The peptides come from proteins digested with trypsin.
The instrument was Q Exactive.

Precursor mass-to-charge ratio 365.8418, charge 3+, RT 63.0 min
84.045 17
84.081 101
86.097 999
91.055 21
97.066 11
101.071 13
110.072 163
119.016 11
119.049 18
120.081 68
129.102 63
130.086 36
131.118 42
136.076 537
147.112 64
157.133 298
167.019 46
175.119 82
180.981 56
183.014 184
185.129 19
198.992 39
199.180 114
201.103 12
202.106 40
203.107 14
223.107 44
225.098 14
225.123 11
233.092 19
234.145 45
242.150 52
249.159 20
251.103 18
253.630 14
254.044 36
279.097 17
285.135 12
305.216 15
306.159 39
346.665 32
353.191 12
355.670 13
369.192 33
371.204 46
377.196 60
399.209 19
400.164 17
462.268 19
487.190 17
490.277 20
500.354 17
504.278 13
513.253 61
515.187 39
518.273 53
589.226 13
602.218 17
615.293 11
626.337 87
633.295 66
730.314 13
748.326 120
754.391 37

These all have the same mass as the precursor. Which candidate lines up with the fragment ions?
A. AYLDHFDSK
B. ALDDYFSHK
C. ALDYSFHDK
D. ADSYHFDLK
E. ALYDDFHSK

E, namely ALYDDFHSK. Series b and y, matched ions: 4 for A, 4 for B, 3 for C, 1 for D and 7 for E.

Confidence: 0.99
Ion assignments: 147.112 is y1, 234.145 is y2, 371.204 is y3, 518.273 is y4, 633.295 is y5, 748.326 is y6, 185.129 is b2, 129.102 is y1-18, 130.086 is y1-17, 353.191 is y3-18, 615.293 is y5-18, 730.314 is y6-18, 157.133 is a2, 225.098 is HS internal, 251.103 is YD-28 internal, 279.097 is YD internal, 285.135 is FH internal, 400.164 is DFH internal, 487.190 is DFHS internal, 515.187 is DDFH internal, 84.081 is immonium K-17, 86.097 is immonium L/I, 110.072 is immonium H, 120.081 is immonium F, 136.076 is immonium Y